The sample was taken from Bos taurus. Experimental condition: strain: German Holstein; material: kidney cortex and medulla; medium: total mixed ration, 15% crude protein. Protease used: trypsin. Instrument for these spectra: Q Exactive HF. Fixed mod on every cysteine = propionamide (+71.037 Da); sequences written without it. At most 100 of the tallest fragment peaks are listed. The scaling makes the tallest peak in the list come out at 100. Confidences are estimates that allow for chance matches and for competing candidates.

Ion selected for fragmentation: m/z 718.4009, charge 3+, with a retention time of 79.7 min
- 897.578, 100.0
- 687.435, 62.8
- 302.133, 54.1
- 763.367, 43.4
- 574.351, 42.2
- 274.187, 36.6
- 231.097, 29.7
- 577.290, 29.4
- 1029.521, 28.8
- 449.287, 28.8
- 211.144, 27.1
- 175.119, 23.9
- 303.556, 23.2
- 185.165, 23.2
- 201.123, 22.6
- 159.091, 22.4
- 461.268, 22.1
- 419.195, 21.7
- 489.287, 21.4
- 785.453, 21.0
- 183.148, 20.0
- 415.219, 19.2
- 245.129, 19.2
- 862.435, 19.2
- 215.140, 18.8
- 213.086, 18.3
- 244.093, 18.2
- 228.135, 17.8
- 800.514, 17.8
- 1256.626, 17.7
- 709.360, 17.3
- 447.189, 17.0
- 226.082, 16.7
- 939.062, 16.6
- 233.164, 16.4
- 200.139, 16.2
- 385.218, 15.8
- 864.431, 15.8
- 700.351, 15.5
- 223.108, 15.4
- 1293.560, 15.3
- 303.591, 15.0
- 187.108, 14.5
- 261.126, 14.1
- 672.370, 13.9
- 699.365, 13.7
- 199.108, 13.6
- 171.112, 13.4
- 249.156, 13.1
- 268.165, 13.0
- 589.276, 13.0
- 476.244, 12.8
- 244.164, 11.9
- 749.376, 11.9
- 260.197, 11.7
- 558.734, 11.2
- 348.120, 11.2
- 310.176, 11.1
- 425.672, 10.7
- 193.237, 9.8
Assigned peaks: 260.197 y2+ +IK, 461.268 y4+ +NS, 574.351 y5+ +I, 687.435 y6+ +L, 800.514 y7+ +L, 897.578 y8+ +P, 449.287 y8++, 245.129 b2+ +FP, 672.370 b6+, 785.453 b7+ +I, 1256.626 b11+
Rank 1: FPTLVNINENNPLLINSIK
Certainty: 0.99
Modifications: none | Calculated mass: 2152.1892 Da | Precursor error: -3.9 ppm | Bond coverage: 9 of 18 | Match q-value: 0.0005 | Precursor neutral mass: 2152.181 Da | Order not shown by the fragments: F1-P2, T3-N6, N8-N11, N16-S17, I18-K19